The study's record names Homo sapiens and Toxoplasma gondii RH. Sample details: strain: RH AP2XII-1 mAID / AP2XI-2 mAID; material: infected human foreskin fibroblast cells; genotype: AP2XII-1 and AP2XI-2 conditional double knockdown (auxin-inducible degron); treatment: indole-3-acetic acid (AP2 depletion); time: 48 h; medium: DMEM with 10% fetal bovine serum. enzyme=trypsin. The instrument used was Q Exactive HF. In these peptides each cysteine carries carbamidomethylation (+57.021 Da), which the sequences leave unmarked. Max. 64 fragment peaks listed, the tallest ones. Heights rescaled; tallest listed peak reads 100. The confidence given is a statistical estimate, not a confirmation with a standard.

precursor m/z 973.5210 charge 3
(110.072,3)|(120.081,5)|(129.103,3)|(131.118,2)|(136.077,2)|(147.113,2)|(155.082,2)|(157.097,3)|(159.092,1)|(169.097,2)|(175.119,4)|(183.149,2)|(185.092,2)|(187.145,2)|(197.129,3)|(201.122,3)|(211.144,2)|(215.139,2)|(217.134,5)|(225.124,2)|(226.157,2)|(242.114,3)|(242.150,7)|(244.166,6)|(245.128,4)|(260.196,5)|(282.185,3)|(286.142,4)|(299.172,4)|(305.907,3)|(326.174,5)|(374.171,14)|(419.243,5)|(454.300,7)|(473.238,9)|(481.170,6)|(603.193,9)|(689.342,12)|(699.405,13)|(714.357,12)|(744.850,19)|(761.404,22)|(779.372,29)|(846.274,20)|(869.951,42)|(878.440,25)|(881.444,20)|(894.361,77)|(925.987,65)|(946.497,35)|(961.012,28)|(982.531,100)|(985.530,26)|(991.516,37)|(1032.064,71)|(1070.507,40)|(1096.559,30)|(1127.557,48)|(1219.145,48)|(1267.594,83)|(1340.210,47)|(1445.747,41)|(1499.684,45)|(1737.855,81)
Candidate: LQGPSPFEVLLSEAGGQRPYFSNALLK
Confidence: 0.90
PTMs: none
Calculated monoisotopic mass: 2917.5338 Da
Precursor mass error: +2.5 ppm
Intensity explained: 26%
Backbone bonds with an ion: 9 of 26
Protein: Strictosidine synthase subfamily protein (TGRH88_014320, A0A7J6KBD1)
Protein positions: 177-203
Organism: Toxoplasma gondii
Observed mass: 2917.541 Da
Order taken from the database: L1-Q2, P4-E8, V9-L10, L11-E13, A14-P19, Y20-A24
Peak identities: 982.531 b19^2, 1032.064 y19^2, 925.987 y17^2, 761.404 y14^2, 374.171 internal PFE, 699.405 internal PFEVLL, 473.238 internal PFEV, 242.150 b2, 120.081 F immonium, 260.196 y2, 299.172 b3, 242.114 internal GPS, 129.103 y1-H2O, 147.113 y1, 225.124 b2-NH3, 187.145 y3^2, 136.077 Y immonium